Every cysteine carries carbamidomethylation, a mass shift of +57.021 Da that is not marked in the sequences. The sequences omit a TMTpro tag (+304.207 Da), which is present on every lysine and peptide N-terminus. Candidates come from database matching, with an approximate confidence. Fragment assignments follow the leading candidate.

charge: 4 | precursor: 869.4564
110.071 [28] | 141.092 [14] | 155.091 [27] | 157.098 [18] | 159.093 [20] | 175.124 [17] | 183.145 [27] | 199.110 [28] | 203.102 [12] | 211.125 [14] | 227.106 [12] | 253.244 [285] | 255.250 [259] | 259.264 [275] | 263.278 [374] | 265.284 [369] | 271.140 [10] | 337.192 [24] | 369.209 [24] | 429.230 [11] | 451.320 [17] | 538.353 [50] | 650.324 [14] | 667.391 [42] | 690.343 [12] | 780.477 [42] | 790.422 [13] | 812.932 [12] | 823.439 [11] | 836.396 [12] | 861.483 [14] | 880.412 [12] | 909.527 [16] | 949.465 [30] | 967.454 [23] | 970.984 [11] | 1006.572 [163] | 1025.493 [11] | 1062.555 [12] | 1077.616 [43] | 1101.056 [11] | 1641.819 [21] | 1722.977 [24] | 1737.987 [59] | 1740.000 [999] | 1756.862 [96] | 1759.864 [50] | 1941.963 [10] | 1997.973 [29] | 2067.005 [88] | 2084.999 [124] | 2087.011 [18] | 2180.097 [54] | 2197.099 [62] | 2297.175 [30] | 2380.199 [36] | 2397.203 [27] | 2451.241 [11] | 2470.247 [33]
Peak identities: 451.320 (y1 +K); 538.353 (y2 +S); 667.391 (y3 +E); 780.477 (y4 +L); 909.527 (y5 +E); 1006.572 (y6 +P); 1077.616 (y7 +A); 650.324 (b3 +SEE); 880.412 (b5 +ET); 967.454 (b6 +S); 1756.862 (b13); 970.984 (b15(2+) +PS); 1997.973 (b16 +G); 2084.999 (b17 +S); 2297.175 (b19 +LV); 2067.005 (b17-H2O); 2180.097 (b18-H2O); 2380.199 (b20-H2O); 2451.241 (b21-H2O); 110.071 (H immonium)
Plausible peptides:
#1 SEEETSPLVTHQNPSGSLVTAPELESK (prob. 0.99)
Modifications: only the fixed ones
Molecular formula: C137[13C]14H246N34[15N]4O54
Theoretical neutral mass: 3473.8023 Da
Mass error: -1.7 ppm
Share of listed intensity explained: 22%
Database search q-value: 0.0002
Neutral mass: 3473.796 Da

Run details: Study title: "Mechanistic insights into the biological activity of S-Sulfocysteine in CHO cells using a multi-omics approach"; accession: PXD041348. The biological material was derived from Cricetulus griseus. Cleavage enzyme: trypsin. For these measurements the instrument was timsTOF Pro.